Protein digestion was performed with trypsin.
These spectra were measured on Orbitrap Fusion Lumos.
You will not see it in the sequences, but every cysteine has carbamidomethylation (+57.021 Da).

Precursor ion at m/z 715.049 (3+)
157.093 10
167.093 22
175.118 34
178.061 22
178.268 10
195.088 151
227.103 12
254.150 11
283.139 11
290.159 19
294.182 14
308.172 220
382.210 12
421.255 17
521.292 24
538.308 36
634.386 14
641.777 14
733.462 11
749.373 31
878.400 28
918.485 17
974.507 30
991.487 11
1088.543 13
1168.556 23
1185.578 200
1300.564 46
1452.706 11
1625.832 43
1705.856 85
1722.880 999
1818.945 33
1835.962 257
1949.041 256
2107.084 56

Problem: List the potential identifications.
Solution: GHLLPGVQRPPQNPWGSFR, near certain

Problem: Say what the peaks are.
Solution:
- a2, 167.093
- y1, 175.118
- b2, 195.088
- int PGV, 254.150
- b3-H2O, 290.159
- b3, 308.172
- int PGVQ, 382.210
- b4, 421.255
- int PGVQR, 538.308
- y6, 749.373
- y16++, 918.485
- y10-NH3, 1168.556
- y10, 1185.578
- y12-NH3, 1452.706
- y14, 1625.832
- y15-NH3, 1705.856
- y15, 1722.880
- y16-NH3, 1818.945
- y16, 1835.962
- y17, 1949.041

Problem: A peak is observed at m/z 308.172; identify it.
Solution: m/z 308.172, ion b3, the first 3 residues (GHL), charge 1+.

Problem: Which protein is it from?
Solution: Cilia- and flagella-associated protein 126 (g.21124, A0A1B6G7Z2, Cuerna arida), residues 45 to 63; the same sequence is also encoded elsewhere (other genes: 1).

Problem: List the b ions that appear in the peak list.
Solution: b2, b3 and b4.